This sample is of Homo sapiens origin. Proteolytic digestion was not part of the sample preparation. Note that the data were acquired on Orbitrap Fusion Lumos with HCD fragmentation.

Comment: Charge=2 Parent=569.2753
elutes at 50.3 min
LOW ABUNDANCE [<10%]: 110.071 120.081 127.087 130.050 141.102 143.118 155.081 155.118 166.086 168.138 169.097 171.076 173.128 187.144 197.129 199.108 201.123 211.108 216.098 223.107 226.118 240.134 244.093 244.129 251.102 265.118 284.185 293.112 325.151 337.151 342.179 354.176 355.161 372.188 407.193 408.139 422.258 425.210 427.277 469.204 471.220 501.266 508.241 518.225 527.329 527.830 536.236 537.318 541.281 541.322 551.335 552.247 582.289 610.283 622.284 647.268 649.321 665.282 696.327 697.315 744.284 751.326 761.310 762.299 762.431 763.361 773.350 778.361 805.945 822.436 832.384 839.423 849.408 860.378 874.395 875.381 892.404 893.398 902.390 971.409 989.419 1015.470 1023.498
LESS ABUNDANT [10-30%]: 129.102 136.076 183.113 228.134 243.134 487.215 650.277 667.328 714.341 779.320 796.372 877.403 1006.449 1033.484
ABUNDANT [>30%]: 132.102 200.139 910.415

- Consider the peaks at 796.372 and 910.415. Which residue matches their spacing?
  Taking the difference yields 114.043, in agreement with asparagine (N), residue mass 114.043.

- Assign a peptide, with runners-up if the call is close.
  NLNEKDYEL
P(correct): 99%
Alternative assignments: none found

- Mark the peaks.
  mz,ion
132.10,y1 +L
667.33,y5
796.37,y6 +E
910.42,y7 +N
1023.50,y8 +L
228.13,b2 +NL
342.18,b3 +N
471.22,b4 +E
714.34,b6 +KD
877.40,b7 +Y
1006.45,b8 +E
243.13,y2-H2O
649.32,y5-H2O
778.36,y6-H2O
892.40,y7-H2O
211.11,b2-NH3
325.15,b3-NH3
582.29,b5-NH3
696.33,b6-H2O
697.32,b6-NH3
860.38,b7-NH3
989.42,b8-NH3
200.14,a2
849.41,a7
216.10,int. NE-CO
244.09,int. NE
244.13,int. KD
265.12,int. YE-CO
293.11,int. YE
354.18,int. NEK-H2O
372.19,int. NEK
407.19,int. KDY
408.14,int. DYE
487.22,int. NEKD
536.24,int. EKDY
136.08,imm(Y)